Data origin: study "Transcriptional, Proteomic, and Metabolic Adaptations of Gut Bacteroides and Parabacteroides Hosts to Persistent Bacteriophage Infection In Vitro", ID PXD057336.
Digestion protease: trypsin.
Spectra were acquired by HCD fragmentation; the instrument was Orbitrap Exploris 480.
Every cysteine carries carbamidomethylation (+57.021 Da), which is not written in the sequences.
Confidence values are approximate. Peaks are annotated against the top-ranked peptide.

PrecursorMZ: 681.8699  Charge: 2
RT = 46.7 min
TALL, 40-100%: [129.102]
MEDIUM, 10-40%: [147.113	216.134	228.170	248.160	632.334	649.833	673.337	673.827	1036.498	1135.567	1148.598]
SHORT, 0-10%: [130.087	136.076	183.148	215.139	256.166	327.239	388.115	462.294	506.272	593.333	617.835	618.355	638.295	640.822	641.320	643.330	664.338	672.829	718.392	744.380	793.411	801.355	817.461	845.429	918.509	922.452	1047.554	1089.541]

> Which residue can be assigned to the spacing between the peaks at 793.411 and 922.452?
Observed 129.041, residue mass 129.043, matched to glutamate (E).

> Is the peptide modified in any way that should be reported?
None.

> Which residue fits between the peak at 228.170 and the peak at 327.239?
That is a gap of 99.069, so it matches valine (V) (residue mass 99.068).

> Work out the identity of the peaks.
147.113 -> y1 +K, 248.160 -> y2 +T, 462.294 -> y4 +TL, 593.333 -> y5 +M, 793.411 -> y7 +AE, 922.452 -> y8 +E, 1036.498 -> y9 +N, 1135.567 -> y10 +V, 632.334 -> y11²⁺ +K, 228.170 -> b2 +VK, 327.239 -> b3 +V, 129.102 -> y1-H2O, 130.087 -> y1-NH3

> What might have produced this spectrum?
VKVNEAEMTLTK (0.99)
Another precursor seems to contribute: QEM[Oxidation]LTTHPSFR (2+), giving 506.272 -> y4, 643.330 -> y5, 744.380 -> y6, 845.429 -> y7